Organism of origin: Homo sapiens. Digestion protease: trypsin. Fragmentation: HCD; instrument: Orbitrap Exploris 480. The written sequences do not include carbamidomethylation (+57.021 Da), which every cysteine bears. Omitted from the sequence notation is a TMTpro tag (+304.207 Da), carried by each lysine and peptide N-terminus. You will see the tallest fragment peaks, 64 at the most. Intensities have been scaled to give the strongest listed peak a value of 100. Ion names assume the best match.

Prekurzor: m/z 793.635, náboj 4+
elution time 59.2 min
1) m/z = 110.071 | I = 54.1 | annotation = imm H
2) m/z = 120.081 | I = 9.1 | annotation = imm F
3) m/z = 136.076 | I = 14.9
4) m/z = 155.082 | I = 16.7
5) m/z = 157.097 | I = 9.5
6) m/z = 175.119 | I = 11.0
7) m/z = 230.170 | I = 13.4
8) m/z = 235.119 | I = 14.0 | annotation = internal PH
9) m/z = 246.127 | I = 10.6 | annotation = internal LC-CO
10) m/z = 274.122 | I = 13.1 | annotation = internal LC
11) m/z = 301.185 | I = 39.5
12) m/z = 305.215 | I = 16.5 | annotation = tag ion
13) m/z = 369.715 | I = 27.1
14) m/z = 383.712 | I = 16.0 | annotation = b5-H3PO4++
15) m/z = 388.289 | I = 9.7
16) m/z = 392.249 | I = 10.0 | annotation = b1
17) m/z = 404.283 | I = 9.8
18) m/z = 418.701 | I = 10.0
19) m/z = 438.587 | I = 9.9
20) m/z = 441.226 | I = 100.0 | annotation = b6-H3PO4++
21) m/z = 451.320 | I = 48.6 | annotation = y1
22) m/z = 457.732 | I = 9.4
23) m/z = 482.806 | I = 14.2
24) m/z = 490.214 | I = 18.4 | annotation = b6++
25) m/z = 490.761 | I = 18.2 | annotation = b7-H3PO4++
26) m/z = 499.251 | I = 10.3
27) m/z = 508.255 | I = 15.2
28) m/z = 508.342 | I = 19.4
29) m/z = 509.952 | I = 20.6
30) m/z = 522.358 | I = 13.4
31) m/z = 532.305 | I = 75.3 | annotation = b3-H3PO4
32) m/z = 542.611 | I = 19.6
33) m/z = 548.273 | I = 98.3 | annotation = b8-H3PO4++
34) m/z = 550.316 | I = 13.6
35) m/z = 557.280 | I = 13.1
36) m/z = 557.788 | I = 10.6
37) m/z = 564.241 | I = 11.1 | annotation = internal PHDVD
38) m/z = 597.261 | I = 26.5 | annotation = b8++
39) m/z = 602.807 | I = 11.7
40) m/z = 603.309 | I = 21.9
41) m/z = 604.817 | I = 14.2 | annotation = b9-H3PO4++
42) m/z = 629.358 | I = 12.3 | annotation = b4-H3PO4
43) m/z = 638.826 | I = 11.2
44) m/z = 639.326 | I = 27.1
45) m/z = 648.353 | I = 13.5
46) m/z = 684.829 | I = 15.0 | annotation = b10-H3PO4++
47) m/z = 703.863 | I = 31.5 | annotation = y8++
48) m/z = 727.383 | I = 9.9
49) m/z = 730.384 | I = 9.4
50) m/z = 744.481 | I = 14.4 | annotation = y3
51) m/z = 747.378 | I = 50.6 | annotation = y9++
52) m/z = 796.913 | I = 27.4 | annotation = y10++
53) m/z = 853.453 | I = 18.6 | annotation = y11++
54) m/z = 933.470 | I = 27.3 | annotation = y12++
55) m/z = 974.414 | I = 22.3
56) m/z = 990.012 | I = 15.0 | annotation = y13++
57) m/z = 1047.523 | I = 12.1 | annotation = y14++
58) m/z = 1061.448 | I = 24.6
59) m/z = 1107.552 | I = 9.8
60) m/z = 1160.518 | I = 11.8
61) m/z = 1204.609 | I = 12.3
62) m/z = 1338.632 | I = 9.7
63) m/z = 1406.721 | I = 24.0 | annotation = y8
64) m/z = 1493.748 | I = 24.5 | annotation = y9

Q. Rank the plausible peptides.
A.
#1 SAS(+79.97)PHDVDLCLVSPCEFEHRK: 95%

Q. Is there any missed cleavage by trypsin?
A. n = 1; after R20.

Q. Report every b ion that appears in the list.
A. b1, b6 and b8.